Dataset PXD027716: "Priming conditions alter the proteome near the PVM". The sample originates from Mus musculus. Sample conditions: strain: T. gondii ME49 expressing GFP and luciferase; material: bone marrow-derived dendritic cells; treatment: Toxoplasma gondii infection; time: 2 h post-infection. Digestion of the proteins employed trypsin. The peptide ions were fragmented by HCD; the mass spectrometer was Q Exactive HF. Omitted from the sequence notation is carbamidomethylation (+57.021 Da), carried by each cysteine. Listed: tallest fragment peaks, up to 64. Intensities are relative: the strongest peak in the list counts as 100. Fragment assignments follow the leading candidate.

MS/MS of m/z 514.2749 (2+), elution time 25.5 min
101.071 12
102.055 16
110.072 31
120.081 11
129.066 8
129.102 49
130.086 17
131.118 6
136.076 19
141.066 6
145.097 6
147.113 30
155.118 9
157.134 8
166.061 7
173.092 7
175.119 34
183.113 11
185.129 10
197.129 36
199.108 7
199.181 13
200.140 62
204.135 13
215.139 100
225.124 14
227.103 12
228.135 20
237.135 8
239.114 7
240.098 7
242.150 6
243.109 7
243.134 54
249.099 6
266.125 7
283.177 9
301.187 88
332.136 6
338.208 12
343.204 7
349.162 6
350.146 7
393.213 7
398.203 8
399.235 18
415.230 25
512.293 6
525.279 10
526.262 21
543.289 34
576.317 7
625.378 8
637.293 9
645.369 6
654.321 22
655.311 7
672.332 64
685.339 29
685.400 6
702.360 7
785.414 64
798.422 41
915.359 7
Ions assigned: {"a2": 215.139, "y3": 301.187, "y7": 785.414, "y6": 672.332, "b2": 243.134, "y1-H2O": 129.102, "y5": 543.289, "y1": 147.113, "y4": 415.230, "y6-H2O": 654.321, "y5-NH3": 526.262, "y1-NH3": 130.086, "a1": 102.055, "b2-H2O": 225.124, "y2": 204.135, "b3-H2O": 338.208, "immonium Q": 101.071, "y3-H2O": 283.177, "y4-NH3": 398.203, "y6-NH3": 655.311, "y7^2+": 393.213, "QN internal": 243.109}
Ranked matches:
1) ELLEQNPGK	confident, 99%
Precursor error: +0.7 ppm
Share of listed intensity explained: 55%
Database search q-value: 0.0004
Source protein: TBC1 domain family member 10B (Tbc1d10b, Q8BHL3)
Location: 364-372
Taxon: Mus musculus
Neutral mass: 1026.535 Da